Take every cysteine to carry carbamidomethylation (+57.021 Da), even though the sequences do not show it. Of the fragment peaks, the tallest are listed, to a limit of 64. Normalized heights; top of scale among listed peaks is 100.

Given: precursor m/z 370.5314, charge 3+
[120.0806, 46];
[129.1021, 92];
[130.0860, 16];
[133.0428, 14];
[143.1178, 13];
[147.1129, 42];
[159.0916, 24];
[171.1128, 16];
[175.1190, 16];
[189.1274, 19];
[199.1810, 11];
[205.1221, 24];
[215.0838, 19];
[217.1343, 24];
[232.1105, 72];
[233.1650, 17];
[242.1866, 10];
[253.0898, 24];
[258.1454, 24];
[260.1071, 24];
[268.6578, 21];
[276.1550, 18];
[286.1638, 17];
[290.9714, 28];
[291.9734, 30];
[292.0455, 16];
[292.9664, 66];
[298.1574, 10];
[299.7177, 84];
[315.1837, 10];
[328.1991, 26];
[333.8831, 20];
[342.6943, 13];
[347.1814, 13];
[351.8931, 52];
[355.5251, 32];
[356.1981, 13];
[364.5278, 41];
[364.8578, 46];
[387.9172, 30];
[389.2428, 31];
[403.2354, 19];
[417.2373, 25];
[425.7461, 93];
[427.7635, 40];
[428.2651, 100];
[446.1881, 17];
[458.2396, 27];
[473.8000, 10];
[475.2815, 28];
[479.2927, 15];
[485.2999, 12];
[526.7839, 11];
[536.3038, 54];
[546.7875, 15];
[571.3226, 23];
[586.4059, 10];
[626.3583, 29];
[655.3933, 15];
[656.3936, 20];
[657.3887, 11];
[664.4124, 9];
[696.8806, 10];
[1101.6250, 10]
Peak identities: 147.1129 is y1 | 276.1550 is y2 | 389.2428 is y3 | 536.3038 is y4 | 268.6578 is y4++ | 664.4124 is y5 | 425.7461 is y6++ | 475.2815 is y7++ | 260.1071 is b2 | 446.1881 is b3 | 129.1021 is y1-H2O | 130.0860 is y1-NH3 | 258.1454 is y2-H2O | 417.2373 is y6-NH3++ | 133.0428 is a1 | 232.1105 is a2 | 364.5278 is prec-H2O+++ | 364.8578 is prec-NH3+++ | 120.0806 is immonium F | 159.0916 is immonium W
ID: CVWKFLEK (prob. 99%)
Modified residues: only the fixed ones
Elemental formula: C53H80N12O12S
Monoisotopic mass: 1108.5739 Da
Precursor error: -1.4 ppm
Share of listed intensity explained: 42%
Observed mass: 1108.572 Da
Residues the ladder does not order: none

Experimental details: Sample details: run type: standard. Ion dissociation was performed by HCD. Origin: chemical peptide synthesis.